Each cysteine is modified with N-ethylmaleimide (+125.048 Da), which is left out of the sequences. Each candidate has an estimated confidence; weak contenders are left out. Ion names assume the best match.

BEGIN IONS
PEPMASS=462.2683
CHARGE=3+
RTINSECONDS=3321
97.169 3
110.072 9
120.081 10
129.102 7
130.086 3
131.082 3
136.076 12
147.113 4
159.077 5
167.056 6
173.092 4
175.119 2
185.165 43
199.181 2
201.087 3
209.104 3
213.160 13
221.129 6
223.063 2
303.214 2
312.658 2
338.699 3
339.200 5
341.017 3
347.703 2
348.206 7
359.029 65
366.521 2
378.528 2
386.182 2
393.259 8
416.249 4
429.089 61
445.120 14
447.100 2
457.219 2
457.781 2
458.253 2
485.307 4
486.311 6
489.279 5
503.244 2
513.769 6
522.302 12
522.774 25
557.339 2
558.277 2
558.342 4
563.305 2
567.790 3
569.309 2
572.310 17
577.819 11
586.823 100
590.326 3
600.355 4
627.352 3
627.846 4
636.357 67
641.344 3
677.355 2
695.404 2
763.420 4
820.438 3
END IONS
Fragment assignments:
147.113 → y1
303.214 → y2
393.259 → y6(2+)
457.781 → y7(2+)
522.302 → y8(2+)
586.823 → y9(2+)
636.357 → y10(2+)
213.160 → b2
129.102 → y1-H2O
130.086 → y1-NH3
577.819 → y9-H2O(2+)
627.352 → y10-H2O(2+)
627.846 → y10-NH3(2+)
185.165 → a2
Peptide: IVEEEIRVNRK, 0.99
Modifications: none; Calculated mass: 1383.7834 Da; Intensity explained: 45%; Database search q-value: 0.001; Observed mass: 1383.783 Da; Residues the ladder does not order: I6-N9

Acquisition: Origin (species): Drosophila melanogaster. Conditions of this sample: strain: S2R+; material: cells; genotype: control knockdown (lacZ dsRNA). The proteins underwent trypsin digestion. Setup: Q Exactive Plus, HCD.